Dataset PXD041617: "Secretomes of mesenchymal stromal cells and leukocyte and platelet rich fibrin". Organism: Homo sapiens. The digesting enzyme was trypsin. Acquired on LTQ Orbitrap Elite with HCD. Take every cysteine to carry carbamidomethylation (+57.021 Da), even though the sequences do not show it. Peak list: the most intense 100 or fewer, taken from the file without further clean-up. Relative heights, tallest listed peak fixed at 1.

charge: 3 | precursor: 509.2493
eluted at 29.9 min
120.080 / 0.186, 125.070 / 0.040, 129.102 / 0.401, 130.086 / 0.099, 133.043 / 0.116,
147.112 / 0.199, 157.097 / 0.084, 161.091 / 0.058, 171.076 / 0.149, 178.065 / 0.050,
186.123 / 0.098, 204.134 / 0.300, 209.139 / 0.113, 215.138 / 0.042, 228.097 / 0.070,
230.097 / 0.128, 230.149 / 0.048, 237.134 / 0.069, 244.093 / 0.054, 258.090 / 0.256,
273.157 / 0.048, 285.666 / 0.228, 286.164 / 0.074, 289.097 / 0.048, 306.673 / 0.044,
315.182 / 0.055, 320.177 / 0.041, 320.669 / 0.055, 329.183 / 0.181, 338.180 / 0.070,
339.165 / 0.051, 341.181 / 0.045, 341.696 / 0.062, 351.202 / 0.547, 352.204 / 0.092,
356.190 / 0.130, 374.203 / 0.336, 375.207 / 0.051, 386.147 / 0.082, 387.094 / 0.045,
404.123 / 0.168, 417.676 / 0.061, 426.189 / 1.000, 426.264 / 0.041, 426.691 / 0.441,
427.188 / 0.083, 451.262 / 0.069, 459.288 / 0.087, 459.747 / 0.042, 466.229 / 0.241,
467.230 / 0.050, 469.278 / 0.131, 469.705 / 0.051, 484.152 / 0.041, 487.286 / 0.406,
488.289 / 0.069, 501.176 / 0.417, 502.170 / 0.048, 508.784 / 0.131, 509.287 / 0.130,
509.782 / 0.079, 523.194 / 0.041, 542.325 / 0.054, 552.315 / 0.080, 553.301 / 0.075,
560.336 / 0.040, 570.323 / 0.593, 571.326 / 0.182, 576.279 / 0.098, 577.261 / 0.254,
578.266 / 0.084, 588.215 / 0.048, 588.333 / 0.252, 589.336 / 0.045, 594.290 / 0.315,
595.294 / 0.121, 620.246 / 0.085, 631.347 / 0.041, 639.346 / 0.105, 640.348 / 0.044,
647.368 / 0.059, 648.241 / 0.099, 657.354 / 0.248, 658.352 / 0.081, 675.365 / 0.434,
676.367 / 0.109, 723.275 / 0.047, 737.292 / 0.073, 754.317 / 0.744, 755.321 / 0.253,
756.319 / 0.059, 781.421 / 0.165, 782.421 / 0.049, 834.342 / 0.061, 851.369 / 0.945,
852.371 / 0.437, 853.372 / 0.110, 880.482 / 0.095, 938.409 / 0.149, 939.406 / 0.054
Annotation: y1 +K at 147.112, y2 +G at 204.134, y3 +F at 351.202, y4 +D at 466.229, y5 +Q at 594.290, y6 +C at 754.317, y7 +P at 851.369, y7++ at 426.189, y8 +S at 938.409, y8++ at 469.705, b2 +KG at 186.123, b3 +S at 273.157, b4 +T at 374.203, b5 +L at 487.286, b6 +T at 588.333, b7 +S at 675.365, y1-H2O at 129.102, y1-NH3 at 130.086, y5-H2O at 576.279, y5-NH3 at 577.261, y6-NH3 at 737.292, y7-NH3 at 834.342, y7-NH3++ at 417.676, b4-H2O at 356.190, b5-H2O at 469.278, b6-H2O at 570.323, b6-H2O++ at 285.666, b7-H2O at 657.354, b7-H2O++ at 329.183, a6 at 560.336, a7 at 647.368, int TL at 215.138, int PC-CO at 230.097, int QD at 244.093, int PC at 258.090, int CQ at 289.097, int PCQ at 386.147, int CQD at 404.123, int PCQD at 501.176, int PCQDF at 648.241, imm F at 120.080, imm C(cam) at 133.043, y3 isotope at 352.204, b4 isotope at 375.207, y7++ isotope at 426.691, y4 isotope at 467.230, b5 isotope at 488.289, b6-H2O isotope at 571.326, y5-NH3 isotope at 578.266, b6 isotope at 589.336, y5 isotope at 595.294, b7-H2O isotope at 658.352, b7 isotope at 676.367, y6 isotope at 755.321, y6 2nd isotope at 756.319, y7 isotope at 852.371, y7 2nd isotope at 853.372, y8 isotope at 939.406
ID: KGSTLTSPCQDFGK, probability 0.99
Monoisotopic mass: 1524.7242 Da
Error: +1.2 ppm
Bond coverage: 12 of 13
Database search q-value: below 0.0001
Protein match: Pleckstrin (PLEK, P08567)
Protein positions: 51-64
Protein's organism: Homo sapiens
Observed mass: 1524.726 Da
Stretches of unproven order: K1-G2